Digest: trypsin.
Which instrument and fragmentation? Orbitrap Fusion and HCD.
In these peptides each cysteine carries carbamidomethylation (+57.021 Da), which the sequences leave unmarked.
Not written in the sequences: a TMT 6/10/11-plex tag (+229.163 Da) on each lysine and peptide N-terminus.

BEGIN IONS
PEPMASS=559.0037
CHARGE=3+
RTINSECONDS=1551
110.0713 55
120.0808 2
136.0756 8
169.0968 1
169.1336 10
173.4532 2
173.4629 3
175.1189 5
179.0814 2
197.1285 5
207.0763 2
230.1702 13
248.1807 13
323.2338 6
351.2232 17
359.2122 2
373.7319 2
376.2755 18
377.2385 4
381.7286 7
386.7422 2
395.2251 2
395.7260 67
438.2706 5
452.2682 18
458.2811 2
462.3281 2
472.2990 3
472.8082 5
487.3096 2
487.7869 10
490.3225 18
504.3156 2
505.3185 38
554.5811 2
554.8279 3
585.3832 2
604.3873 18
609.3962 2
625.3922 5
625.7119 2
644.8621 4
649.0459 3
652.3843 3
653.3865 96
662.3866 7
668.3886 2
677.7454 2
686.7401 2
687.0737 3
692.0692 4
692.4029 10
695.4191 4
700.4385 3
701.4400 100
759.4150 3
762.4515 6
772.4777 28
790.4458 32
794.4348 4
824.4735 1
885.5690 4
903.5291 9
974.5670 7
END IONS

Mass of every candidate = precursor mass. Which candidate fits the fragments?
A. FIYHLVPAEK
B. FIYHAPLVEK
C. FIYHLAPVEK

Pick C, FIYHLAPVEK. Per candidate, the matched b and y ions number 12 for A, 9 for B and 17 for C.

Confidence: firm, 99%
Matched peaks: [(376.2755, "y1"), (505.3185, "y2"), (604.3873, "y3"), (701.4400, "y4"), (351.2232, "y4(2+)"), (772.4777, "y5"), (386.7422, "y5(2+)"), (885.5690, "y6"), (377.2385, "b1"), (490.3225, "b2"), (653.3865, "b3"), (790.4458, "b4"), (395.7260, "b4(2+)"), (903.5291, "b5"), (452.2682, "b5(2+)"), (974.5670, "b6"), (487.7869, "b6(2+)"), (487.3096, "y2-18"), (462.3281, "a2"), (625.3922, "a3"), (762.4515, "a4"), (169.0968, "AP internal"), (169.1336, "PV-28 internal"), (197.1285, "PV internal"), (110.0713, "imm. H"), (120.0808, "imm. F"), (136.0756, "imm. Y"), (230.1702, "tag ion")]